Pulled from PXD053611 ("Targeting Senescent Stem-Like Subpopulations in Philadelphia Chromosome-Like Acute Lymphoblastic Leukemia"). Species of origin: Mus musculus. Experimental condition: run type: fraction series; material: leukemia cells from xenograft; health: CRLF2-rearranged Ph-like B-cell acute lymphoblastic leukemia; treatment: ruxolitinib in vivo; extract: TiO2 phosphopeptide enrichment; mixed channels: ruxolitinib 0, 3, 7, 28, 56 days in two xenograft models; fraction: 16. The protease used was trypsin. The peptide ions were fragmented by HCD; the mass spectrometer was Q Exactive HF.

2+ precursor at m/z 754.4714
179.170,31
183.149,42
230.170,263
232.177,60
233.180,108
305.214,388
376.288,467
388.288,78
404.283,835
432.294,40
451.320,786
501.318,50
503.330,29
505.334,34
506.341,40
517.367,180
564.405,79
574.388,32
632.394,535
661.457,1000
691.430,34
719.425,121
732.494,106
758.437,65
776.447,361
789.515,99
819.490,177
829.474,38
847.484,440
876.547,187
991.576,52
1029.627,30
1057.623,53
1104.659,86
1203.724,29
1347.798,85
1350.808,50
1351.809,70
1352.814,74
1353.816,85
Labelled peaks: 451.320 y1 +K[+304.2071] | 564.405 y2 +I | 661.457 y3 +P | 732.494 y4 +A | 789.515 y5 +G | 876.547 y6 +S | 991.576 y7 +D | 1104.659 y8 +L | 404.283 b1 +[+304.2071]-V | 517.367 b2 +L | 632.394 b3 +D | 719.425 b4 +S | 776.447 b5 +G | 847.484 b6 +A | 1057.623 b8 +PI | 758.437 b5-H2O | 829.474 b6-H2O | 376.288 a1 | 691.430 a4 | 819.490 a6 | 1029.627 a8 | 305.214 cleaved tag
First choice: [+304.2071]-VLDSGAPIK[+304.2071]
Estimated confidence: 99%
Modifications: a TMTpro tag on the N-terminus and a TMTpro tag on K9 | Chemical formula: C56[13C]14H120N12[15N]4O19 | Calculated monoisotopic mass: 1506.9267 Da | Precursor mass error: +1.0 ppm | Share of listed intensity explained: 84% | Bonds covered: 8 of 8 | Precursor neutral mass: 1506.928 Da